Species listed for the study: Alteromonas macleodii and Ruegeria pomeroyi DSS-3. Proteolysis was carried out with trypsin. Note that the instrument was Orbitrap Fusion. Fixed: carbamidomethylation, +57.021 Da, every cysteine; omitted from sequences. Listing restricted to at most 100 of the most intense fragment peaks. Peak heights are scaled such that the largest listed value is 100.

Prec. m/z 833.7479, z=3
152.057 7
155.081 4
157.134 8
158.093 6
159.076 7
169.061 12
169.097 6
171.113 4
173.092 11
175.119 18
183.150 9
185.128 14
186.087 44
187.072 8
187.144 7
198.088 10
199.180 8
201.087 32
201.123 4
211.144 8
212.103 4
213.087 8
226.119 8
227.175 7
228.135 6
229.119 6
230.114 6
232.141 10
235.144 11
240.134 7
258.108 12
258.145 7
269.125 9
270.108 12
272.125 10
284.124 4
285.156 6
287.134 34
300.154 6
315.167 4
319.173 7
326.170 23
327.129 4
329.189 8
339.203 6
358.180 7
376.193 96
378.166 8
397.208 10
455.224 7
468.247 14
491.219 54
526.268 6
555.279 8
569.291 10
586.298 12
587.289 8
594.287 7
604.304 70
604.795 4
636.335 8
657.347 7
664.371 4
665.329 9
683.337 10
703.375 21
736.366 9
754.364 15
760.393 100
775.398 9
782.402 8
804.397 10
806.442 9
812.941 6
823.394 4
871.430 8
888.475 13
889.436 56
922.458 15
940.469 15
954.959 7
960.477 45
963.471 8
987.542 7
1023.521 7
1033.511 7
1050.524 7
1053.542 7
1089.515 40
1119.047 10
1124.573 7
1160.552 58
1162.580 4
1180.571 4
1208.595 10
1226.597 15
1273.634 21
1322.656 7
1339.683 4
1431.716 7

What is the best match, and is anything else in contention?
GQTPLDAASVQSAIAEAEGVLN(+0.98)GSGR (confidence 99%)

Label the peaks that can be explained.
ion	m/z
y1	175.12
y2	232.14
y3	319.17
y4	376.19
y5	491.22
y6	604.30
y7	703.38
y8	760.39
y9	889.44
y10	960.48
y11	1089.52
y12	1160.55
y13	1273.63
y15	1431.72
b2	186.09
b3	287.13
b7	683.34
b8	754.36
b10	940.47
b13	1226.60
b14	1339.68
y4-H2O	358.18
y6-H2O	586.30
y9-H2O	871.43
b2-NH3	169.06
b3-H2O	269.13
b3-NH3	270.11
b6-H2O	594.29
b7-H2O	665.33
b8-H2O	736.37
b9-H2O	823.39
b10-H2O	922.46
b11-H2O	1050.52
b13-H2O	1208.60
b14-NH3	1322.66
a2	158.09
internal AI-CO	157.13
internal AS	159.08
internal AE-CO	173.09
internal PL-CO	183.15
internal AI	185.13
internal DA	187.07
internal AE	201.09
internal LD-CO	201.12
internal PL	211.14
internal QT-H2O	212.10
internal VQ	228.14
internal LD	229.12
internal QT	230.11
internal ASV-H2O	240.13
internal DAA	258.11
internal ASV	258.15
internal AEA	272.13
internal LDA	300.15
internal SVQ	315.17
internal PLD	326.17
internal PLDA	397.21
internal PLDAA	468.25
internal PLDAAS	555.28

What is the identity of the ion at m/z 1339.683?
m/z 1339.683 is assigned as b14, that is, the first 14 residues (GQTPLDAASVQSAI), charge 1+.

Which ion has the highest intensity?
At m/z 760.393: y8, corresponding to the last 8 residues (GVLNGSGR), charge 1+.

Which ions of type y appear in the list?
y1, y2, y3, y4, y5, y6, y7, y8, y9, y10, y11, y12, y13 and y15.

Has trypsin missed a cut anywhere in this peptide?
No missed cleavages.